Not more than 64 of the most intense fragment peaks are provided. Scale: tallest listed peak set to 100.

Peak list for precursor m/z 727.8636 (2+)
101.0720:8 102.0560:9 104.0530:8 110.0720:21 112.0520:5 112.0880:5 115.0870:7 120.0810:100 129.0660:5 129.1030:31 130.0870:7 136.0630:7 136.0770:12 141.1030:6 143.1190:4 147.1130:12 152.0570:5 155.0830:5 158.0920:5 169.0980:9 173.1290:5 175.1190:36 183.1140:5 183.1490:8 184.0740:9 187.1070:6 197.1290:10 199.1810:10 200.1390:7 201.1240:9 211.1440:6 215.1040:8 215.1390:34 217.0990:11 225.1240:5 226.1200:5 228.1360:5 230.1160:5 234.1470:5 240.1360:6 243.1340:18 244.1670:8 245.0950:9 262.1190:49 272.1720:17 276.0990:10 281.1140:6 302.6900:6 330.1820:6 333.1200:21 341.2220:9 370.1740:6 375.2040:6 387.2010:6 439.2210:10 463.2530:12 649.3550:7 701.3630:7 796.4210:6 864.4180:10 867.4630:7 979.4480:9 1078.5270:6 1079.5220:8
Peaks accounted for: y1+ +K 147.11, y2+ +S 234.15, y4+ +TQ 463.25, y6+ +SV 649.36, y7+ +F 796.42, y8+ +A 867.46, b2+ +EL 243.13, y1-H2O+ 129.10, y1-NH3+ 130.09, b2-H2O+ 225.12, b4-H2O+ 439.22, a1+ 102.06, a2+ 215.14, Imm-Q 101.07, Imm-M 104.05, Imm-F 120.08
Putative peptide: ELVDMAFSVTQSK
Estimated confidence: confident
Modifications: none; Calculated monoisotopic mass: 1453.7123 Da; Precursor error: +0.3 ppm; Matched intensity: 39%; Bond coverage: 7 of 12; Protein: 2-oxoglutarate dehydrogenase, mitochondrial (tca-7, Q7SC30); Protein positions: 1178-1190; Species: Neurospora crassa; Precursor neutral mass: 1453.713 Da; Residues the ladder does not order: E1-L2, V3-M5, S8-V9, T10-Q11

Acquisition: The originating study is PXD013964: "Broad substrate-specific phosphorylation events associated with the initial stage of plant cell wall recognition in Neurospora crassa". Sample species: Neurospora crassa. Sample details: strain: FGSC 2489; genotype: wild type; medium: Vogel's salts, pre-grown on 2% sucrose; treatment: glucomannodextrins; dose: 2 mM; time: 2 minute; extract: IMAC phosphopeptide enrichment. Proteolysis: trypsin. The peptides were measured on Q Exactive.